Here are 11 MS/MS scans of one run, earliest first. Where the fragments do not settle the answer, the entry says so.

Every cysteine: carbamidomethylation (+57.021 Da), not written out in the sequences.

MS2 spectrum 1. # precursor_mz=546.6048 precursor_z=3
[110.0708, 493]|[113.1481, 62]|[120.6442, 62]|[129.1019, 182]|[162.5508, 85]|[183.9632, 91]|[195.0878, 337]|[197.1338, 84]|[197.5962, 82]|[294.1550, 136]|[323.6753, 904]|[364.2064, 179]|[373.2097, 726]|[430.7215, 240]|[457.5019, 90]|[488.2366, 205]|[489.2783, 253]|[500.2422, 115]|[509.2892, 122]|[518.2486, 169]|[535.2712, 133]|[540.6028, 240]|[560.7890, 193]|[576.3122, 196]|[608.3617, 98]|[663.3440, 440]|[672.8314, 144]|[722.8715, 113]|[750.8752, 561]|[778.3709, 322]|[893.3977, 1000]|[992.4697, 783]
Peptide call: HGVSHKVDDSSGSIGR (99%)
Calculated mass: 1636.7917 Da
Precursor error: +0.5 ppm
Matched intensity: 86%
Species: Homo sapiens
Residues the ladder does not order: S4-H5, G12-R16
Annotation:
| m/z | ion |
|---|---|
| 110.0708 | imm. H |
| 195.0878 | b2 |
| 294.1550 | b3 |
| 323.6753 | b6(2+) |
| 364.2064 | b7-H2O(2+) |
| 373.2097 | b7(2+) |
| 430.7215 | b8(2+) |
| 488.2366 | b9(2+) |
| 489.2783 | y5 |
| 500.2422 | b5-H2O |
| 518.2486 | b5 |
| 540.6028 | precursor-H2O(3+) |
| 560.7890 | y11(2+) |
| 576.3122 | y6 |
| 663.3440 | y7 |
| 672.8314 | y13(2+) |
| 750.8752 | y15(2+) |
| 778.3709 | y8 |
| 893.3977 | y9 |
| 992.4697 | y10 |

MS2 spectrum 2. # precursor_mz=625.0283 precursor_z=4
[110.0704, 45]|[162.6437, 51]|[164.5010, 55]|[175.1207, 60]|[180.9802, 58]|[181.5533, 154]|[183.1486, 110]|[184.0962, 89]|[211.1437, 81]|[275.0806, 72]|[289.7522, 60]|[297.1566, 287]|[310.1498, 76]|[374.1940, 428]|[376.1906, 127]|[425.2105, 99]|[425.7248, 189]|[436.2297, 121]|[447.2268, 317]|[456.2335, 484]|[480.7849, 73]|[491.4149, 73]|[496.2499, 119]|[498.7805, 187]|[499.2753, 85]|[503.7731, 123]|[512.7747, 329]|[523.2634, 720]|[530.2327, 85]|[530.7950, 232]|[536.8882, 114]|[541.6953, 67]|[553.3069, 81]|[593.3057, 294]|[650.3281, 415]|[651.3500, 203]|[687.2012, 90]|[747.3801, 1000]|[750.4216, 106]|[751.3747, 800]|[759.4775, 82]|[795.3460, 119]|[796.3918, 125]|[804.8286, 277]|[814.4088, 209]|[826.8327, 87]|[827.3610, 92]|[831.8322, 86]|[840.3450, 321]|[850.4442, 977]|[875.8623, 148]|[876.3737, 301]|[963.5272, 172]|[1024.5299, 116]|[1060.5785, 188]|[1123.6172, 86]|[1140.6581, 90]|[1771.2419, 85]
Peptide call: NCNLSHCPIAHSGCAAPGPASYR (90%)
Calculated mass: 2496.0845 Da
Precursor error: -0.2 ppm
Matched intensity: 33%
Species: Homo sapiens
Residues the ladder does not order: N1-C2, N3-C14, S21-Y22
Annotation:
| m/z | ion |
|---|---|
| 110.0704 | imm. H |
| 175.1207 | y1 |
| 275.0806 | b2 |
| 297.1566 | y5(2+) |
| 374.1940 | y7(2+) |
| 425.2105 | y3 |
| 436.2297 | y9-H2O(2+) |
| 496.2499 | y4 |
| 536.8882 | b14(3+) |
| 593.3057 | y5 |
| 650.3281 | y6 |
| 747.3801 | y7 |
| 804.8286 | b14(2+) |
| 831.8322 | b15-NH3(2+) |
| 840.3450 | b15(2+) |
| 875.8623 | b16(2+) |

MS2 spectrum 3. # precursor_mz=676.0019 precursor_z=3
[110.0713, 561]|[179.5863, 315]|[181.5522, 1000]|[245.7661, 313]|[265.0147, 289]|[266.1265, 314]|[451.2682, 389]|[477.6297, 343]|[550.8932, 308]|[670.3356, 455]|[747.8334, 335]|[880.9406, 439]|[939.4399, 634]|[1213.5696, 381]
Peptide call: HQQLSDLHKQNMDIYR (60%)
Annotation:
| m/z | ion |
|---|---|
| 110.0713 | imm. H |
| 266.1265 | b2 |
| 451.2682 | y3 |
| 670.3356 | precursor-NH3(3+) |
| 880.9406 | y14(2+) |
| 939.4399 | y7 |

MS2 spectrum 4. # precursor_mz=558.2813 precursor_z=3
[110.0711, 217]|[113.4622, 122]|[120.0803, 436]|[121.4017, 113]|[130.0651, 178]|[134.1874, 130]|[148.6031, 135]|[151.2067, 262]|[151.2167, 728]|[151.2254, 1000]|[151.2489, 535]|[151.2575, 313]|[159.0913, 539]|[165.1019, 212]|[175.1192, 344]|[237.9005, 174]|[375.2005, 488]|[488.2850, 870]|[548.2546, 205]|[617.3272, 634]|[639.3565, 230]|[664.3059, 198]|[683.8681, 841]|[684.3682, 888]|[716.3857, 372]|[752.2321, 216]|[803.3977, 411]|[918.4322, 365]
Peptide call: QKQIQEDWELAER (99%)
Calculated mass: 1671.8216 Da
Precursor error: +0.3 ppm
Matched intensity: 37%
Species: Homo sapiens
Residues the ladder does not order: Q1-E6, A11-E12
Annotation:
| m/z | ion |
|---|---|
| 120.0803 | b2-H2O(2+) |
| 159.0913 | imm. W |
| 175.1192 | y1 |
| 375.2005 | y3 |
| 488.2850 | y4 |
| 617.3272 | y5 |
| 803.3977 | y6 |
| 918.4322 | y7 |

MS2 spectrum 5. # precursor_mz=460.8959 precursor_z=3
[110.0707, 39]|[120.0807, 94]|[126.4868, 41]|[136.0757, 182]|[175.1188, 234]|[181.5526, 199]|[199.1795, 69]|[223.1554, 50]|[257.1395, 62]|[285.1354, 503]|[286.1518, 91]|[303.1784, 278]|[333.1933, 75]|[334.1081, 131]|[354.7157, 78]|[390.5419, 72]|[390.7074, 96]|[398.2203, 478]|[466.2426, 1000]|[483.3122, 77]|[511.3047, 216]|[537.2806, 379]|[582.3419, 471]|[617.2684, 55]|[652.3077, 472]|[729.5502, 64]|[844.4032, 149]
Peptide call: FHLIAM[+15.9949]DAYQR (99%)
Calculated mass: 1379.6656 Da
Precursor error: +0.2 ppm
Matched intensity: 86%
Species: Homo sapiens
Residues the ladder does not order: F1-H2
Annotation:
| m/z | ion |
|---|---|
| 110.0707 | imm. H |
| 120.0807 | imm. F |
| 136.0757 | imm. Y |
| 175.1188 | y1 |
| 257.1395 | a2 |
| 285.1354 | b2 |
| 286.1518 | y2-NH3 |
| 303.1784 | y2 |
| 334.1081 | internal-AM[+15.9949]D |
| 398.2203 | b3 |
| 466.2426 | y3 |
| 483.3122 | a4 |
| 511.3047 | b4 |
| 537.2806 | y4 |
| 582.3419 | b5 |
| 652.3077 | y5 |
| 844.4032 | b7 |

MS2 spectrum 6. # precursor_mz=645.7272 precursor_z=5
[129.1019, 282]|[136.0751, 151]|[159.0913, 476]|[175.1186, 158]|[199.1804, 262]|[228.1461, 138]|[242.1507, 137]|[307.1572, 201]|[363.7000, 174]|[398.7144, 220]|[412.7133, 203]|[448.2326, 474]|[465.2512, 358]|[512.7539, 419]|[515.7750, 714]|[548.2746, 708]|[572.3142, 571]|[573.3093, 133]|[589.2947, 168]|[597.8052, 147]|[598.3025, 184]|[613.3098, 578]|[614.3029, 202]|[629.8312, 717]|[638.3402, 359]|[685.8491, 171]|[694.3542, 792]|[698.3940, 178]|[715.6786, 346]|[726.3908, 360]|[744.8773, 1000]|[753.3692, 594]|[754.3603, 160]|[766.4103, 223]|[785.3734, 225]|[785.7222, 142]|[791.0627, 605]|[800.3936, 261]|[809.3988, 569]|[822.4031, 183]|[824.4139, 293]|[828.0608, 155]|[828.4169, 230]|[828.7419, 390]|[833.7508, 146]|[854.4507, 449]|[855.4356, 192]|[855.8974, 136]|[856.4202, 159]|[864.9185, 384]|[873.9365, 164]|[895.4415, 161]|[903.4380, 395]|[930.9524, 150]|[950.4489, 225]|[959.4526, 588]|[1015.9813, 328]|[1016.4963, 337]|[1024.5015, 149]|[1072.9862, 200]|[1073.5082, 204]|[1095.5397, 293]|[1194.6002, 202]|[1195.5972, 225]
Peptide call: ARQEQLQLINNQLREEDDKWQDDLAR (90%)
Calculated mass: 3223.5970 Da
Precursor error: +0.8 ppm
Matched intensity: 27%
Species: Homo sapiens
Residues the ladder does not order: A1-R2, Q3-Q5, N11-K19, W20-Q21, D22-A25
Annotation:
| m/z | ion |
|---|---|
| 159.0913 | imm. W |
| 175.1186 | y1 |
| 228.1461 | b2 |
| 307.1572 | b5(2+) |
| 363.7000 | b6(2+) |
| 589.2947 | y5 |
| 613.3098 | b5 |
| 698.3940 | a6 |
| 715.6786 | y17(3+) |
| 726.3908 | b6 |
| 753.3692 | y18(3+) |
| 791.0627 | y19(3+) |
| 833.7508 | y20(3+) |
| 854.4507 | b7 |
| 903.4380 | y7 |
| 950.4489 | y15-NH3(2+) |
| 1015.9813 | y16(2+) |

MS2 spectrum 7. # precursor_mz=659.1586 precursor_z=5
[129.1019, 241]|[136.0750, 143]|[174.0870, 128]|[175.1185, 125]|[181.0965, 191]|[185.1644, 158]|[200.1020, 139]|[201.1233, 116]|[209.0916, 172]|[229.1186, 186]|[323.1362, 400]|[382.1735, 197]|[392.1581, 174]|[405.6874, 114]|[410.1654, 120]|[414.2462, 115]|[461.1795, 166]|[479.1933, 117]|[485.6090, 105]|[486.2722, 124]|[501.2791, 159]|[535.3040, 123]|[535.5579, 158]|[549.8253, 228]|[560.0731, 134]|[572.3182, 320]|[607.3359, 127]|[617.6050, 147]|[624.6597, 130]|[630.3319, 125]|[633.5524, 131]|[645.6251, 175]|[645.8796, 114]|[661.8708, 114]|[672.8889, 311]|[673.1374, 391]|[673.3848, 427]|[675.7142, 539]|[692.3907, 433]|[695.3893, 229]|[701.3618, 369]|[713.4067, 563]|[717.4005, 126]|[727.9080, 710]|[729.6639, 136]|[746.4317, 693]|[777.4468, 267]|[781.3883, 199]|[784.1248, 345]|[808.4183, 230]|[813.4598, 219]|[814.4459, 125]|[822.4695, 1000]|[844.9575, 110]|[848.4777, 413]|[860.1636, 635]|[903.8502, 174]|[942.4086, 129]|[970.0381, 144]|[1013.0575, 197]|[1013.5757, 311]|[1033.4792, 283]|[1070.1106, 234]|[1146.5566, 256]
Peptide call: EPNSSAQIDIVISNKAAVAGLDKAERAGIPTR (90%)
Calculated mass: 3290.7583 Da
Precursor error: -0.5 ppm
Matched intensity: 49%
Species: Homo sapiens
Residues the ladder does not order: E1-Q7, S13-K15, G20-L21, K23-T31
Annotation:
| m/z | ion |
|---|---|
| 175.1185 | y1 |
| 200.1020 | internal-AQ |
| 201.1233 | internal-IS |
| 209.0916 | b2-H2O |
| 229.1186 | internal-ID |
| 323.1362 | b3-H2O |
| 410.1654 | b4-H2O |
| 485.6090 | y14(3+) |
| 549.8253 | y10(2+) |
| 607.3359 | y11(2+) |
| 675.7142 | y20(3+) |
| 692.3907 | y13(2+) |
| 713.4067 | y21(3+) |
| 727.9080 | y14(2+) |
| 746.4317 | y22(3+) |
| 777.4468 | y15(2+) |
| 784.1248 | y23(3+) |
| 822.4695 | y24(3+) |
| 848.4777 | y17(2+) |
| 860.1636 | y25(3+) |
| 942.4086 | b9 |
| 1013.0575 | y20(2+) |

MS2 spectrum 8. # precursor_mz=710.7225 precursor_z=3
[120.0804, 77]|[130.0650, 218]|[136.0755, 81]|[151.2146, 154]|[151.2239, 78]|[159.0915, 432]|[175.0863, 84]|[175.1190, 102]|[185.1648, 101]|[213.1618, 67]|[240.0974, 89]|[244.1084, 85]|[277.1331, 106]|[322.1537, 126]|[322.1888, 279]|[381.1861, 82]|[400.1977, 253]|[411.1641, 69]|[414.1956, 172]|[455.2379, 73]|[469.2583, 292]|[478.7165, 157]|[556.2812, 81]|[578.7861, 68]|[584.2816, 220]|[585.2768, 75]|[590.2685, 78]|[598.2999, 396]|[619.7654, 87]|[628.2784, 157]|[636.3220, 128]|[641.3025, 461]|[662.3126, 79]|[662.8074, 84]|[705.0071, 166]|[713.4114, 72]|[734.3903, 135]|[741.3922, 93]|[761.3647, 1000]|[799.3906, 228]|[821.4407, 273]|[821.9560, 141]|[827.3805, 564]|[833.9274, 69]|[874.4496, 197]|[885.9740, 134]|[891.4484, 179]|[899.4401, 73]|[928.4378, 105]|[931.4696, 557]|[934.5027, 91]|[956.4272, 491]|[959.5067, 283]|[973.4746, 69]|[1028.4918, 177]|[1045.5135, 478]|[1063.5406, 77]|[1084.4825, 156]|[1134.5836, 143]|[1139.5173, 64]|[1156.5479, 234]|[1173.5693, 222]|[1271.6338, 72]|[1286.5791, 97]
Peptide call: VLFETDLVNPRGIVTDSVR (90%)
Calculated mass: 2129.1481 Da
Precursor error: -1.1 ppm
Matched intensity: 9%
Species: Homo sapiens
Residues the ladder does not order: V1-L2, T5-D6, L7-V18
Annotation:
| m/z | ion |
|---|---|
| 120.0804 | imm. F |
| 175.1190 | y1 |
| 185.1648 | a2 |
| 213.1618 | b2 |
| 713.4114 | y13(2+) |
| 821.4407 | y15(2+) |
| 885.9740 | y16(2+) |
| 959.5067 | y17(2+) |

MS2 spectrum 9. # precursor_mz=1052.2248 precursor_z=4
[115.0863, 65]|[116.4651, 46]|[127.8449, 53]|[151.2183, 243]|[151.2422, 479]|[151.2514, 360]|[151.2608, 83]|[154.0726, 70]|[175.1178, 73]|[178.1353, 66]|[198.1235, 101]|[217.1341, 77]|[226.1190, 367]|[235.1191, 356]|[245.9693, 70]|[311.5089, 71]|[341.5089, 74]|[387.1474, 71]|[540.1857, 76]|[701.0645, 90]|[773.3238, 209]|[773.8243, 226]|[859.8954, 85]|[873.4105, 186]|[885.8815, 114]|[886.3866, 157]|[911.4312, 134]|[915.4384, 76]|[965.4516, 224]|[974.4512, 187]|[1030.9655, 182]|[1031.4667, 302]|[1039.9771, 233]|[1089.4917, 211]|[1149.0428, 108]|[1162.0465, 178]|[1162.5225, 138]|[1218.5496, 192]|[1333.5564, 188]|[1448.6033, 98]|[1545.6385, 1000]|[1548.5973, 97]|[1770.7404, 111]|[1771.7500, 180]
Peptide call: HPLFSDVDWENLQHQTMPFIPQPDDETDTSYFEAR (90%)
Calculated mass: 4204.8749 Da
Precursor error: -1.1 ppm
Matched intensity: 69%
Species: Homo sapiens
Residues the ladder does not order: H1-P2, L3-D8, W9-H14, Q15-T16, P18-F19, P21-Q22, T27-D28, T29-A34
Annotation:
| m/z | ion |
|---|---|
| 175.1178 | y1 |
| 198.1235 | internal-PQ-CO |
| 226.1190 | internal-PQ |
| 235.1191 | b2 |
| 773.3238 | y13(2+) |
| 773.8243 | y13(2+) isotope |
| 859.8954 | b14(2+) |
| 873.4105 | y7 |
| 885.8815 | y15(2+) |
| 886.3866 | y15(2+) isotope |
| 911.4312 | b8 |
| 965.4516 | b16-H2O(2+) |
| 974.4512 | b16(2+) |
| 1030.9655 | b17-H2O(2+) |
| 1031.4667 | b17-NH3(2+) |
| 1039.9771 | b17(2+) |
| 1089.4917 | y9 |
| 1162.0465 | b19(2+) |
| 1218.5496 | y10 |
| 1333.5564 | y11 |
| 1448.6033 | y12 |
| 1545.6385 | y13 |
| 1770.7404 | y15 |
| 1771.7500 | y15 isotope |

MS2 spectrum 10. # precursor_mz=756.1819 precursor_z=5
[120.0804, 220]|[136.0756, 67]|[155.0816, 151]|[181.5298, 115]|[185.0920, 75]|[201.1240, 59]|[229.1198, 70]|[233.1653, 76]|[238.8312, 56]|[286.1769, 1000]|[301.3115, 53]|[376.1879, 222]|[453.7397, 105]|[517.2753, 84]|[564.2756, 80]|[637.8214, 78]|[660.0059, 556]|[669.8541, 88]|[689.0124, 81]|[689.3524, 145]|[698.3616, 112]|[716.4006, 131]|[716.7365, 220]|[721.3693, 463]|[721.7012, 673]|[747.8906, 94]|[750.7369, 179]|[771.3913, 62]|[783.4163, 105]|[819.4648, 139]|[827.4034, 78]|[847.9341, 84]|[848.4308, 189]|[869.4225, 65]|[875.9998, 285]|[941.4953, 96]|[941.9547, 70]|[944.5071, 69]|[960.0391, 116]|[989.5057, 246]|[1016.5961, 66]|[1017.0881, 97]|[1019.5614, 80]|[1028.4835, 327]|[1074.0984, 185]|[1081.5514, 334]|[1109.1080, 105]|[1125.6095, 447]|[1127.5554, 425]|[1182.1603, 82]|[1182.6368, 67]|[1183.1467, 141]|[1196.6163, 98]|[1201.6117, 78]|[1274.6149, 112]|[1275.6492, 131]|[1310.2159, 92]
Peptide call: SGFGVSHVADAVFLDIPSPWEAVGHAWDALKVEGGR (90%)
Calculated mass: 3775.8747 Da
Precursor error: -0.4 ppm
Matched intensity: 49%
Species: Homo sapiens
Residues the ladder does not order: S1-V8, A9-A11, L14-I16, P19-W20, A26-W27, D28-K31, V32-R36
Annotation:
| m/z | ion |
|---|---|
| 120.0804 | imm. F |
| 376.1879 | internal-FLD |
| 517.2753 | y5 |
| 564.2756 | b12(2+) |
| 637.8214 | b13(2+) |
| 660.0059 | y18(3+) |
| 669.8541 | y12(2+) |
| 689.0124 | y19(3+) |
| 689.3524 | y13-H2O(2+) |
| 698.3616 | y13(2+) |
| 721.3693 | y20(3+) |
| 721.7012 | y20(3+) isotope |
| 747.8906 | y14(2+) |
| 771.3913 | b8 |
| 783.4163 | y15(2+) |
| 847.9341 | y16(2+) |
| 944.5071 | y9 |
| 989.5057 | y18(2+) |
| 1028.4835 | b11 |
| 1081.5514 | y20(2+) |
| 1127.5554 | b12 |
| 1201.6117 | y11 |
| 1274.6149 | b13 |

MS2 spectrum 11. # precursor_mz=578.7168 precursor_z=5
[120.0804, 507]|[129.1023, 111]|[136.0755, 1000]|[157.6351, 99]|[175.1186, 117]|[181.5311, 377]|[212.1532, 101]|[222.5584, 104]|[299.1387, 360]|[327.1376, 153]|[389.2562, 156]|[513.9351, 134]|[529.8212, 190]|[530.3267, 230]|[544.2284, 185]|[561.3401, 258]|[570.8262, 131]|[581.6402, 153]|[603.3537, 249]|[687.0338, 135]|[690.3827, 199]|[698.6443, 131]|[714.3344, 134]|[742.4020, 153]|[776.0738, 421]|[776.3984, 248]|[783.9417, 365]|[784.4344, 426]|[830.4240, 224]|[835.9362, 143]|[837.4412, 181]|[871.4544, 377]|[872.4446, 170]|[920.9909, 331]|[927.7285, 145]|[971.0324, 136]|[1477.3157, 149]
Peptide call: RIKEDEDDKTVLDLAVVLFETATLR (90%)
Calculated mass: 2888.5495 Da
Precursor error: -0.7 ppm
Matched intensity: 26%
Species: Homo sapiens
Residues the ladder does not order: R1-L14, V17-L18, T21-A22, T23-L24
Annotation:
| m/z | ion |
|---|---|
| 120.0804 | imm. F |
| 175.1186 | y1 |
| 389.2562 | y3 |
| 561.3401 | y5 |
| 690.3827 | y6 |
| 835.9362 | b14(2+) |
| 837.4412 | y7 |
| 871.4544 | b15(2+) |
| 920.9909 | b16(2+) |

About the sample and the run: The sample was prepared from Homo sapiens. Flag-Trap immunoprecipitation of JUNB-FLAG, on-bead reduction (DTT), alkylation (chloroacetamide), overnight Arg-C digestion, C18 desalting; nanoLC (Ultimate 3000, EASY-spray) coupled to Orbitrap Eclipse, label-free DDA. Experimental condition: strain: HAP1; material: cells; genotype: ADO knockout, transfected with JUNB-FLAG plasmid; health: chronic myelogenous leukemia derived cell line; treatment: non-targeting control siRNA; dose: 25 nM siRNA; medium: IMDM; extract: JUNB-FLAG immunoprecipitation (Flag-Trap), Arg-C digest. Instrument: Orbitrap Eclipse (fragmentation by HCD).